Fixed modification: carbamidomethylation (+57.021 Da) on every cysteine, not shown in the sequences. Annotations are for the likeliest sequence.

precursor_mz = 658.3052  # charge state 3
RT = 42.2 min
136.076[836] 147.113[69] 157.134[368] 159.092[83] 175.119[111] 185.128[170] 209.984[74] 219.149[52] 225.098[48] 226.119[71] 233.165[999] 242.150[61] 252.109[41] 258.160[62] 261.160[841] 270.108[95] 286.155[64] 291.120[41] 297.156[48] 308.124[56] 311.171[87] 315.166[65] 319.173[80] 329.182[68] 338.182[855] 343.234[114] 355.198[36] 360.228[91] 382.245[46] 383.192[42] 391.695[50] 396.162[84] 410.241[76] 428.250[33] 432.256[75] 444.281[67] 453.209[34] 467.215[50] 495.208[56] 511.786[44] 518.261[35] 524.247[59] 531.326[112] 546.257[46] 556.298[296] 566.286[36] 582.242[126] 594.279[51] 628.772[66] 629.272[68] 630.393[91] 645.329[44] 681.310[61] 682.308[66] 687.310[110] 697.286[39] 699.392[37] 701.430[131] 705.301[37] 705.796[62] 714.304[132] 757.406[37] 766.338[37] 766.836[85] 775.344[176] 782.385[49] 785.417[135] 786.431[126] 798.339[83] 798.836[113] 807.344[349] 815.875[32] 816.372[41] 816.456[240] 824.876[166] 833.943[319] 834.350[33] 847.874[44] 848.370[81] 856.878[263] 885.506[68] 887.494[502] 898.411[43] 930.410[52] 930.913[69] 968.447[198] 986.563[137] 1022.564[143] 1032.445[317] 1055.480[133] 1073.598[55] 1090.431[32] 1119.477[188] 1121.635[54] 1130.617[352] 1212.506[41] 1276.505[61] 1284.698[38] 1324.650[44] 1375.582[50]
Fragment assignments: {"y1": 175.119, "y2": 338.182, "y3": 453.209, "y4": 524.247, "y5": 687.310, "y6": 834.350, "y8": 1032.445, "y9": 1119.477, "y10^2": 628.772, "y12^2": 714.304, "y13^2": 807.344, "y14^2": 856.878, "y15^2": 930.410, "b2": 261.160, "b3": 360.228, "y8-64": 968.447, "y9-64": 1055.480, "y12-64^2": 682.308, "y12-18^2": 705.301, "y12-17^2": 705.796, "y13-64^2": 775.344, "y13-18^2": 798.339, "y13-17^2": 798.836, "y14-64^2": 824.876, "y14-18^2": 847.874, "y14-17^2": 848.370, "y15-64^2": 898.411, "a2": 233.165, "internal-HS": 225.098, "internal-NH": 252.109, "internal-VW-28": 258.160, "internal-VW": 286.155, "internal-GNHS": 396.162, "internal-WGNH": 495.208, "immonium Y": 136.076, "immonium W": 159.092, "y10^2 13C": 629.272, "y15^2 13C": 930.913}
Ranking:
* LFVWGNHSPTM(+15.99)YADYR (prob. 0.99)
Molecular formula: C91H125N23O25S
Theoretical neutral mass: 1971.8938 Da
Error: +0.0 ppm
Intensity explained: 55%
From protein: Malate dehydrogenase (mdh, Q0K8F5)
Position in protein: 182-197
Neutral mass: 1971.894 Da
Residues whose order the peaks leave open: G5-N6, P9-T10
Probable co-eluting peptide: SGYPGDLYVHVNVETPVK (3+, m/z 658.67): y1 147.113, b3 308.124, y3 343.234, y4 444.281, y7 786.431, y8 885.506, y9 1022.564, y10 1121.635, y11 1284.698

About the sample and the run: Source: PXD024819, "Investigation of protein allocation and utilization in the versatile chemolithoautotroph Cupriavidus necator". The material is from Cupriavidus necator H16. The protease used was trypsin. Spectra were recorded on Q Exactive HF using HCD fragmentation.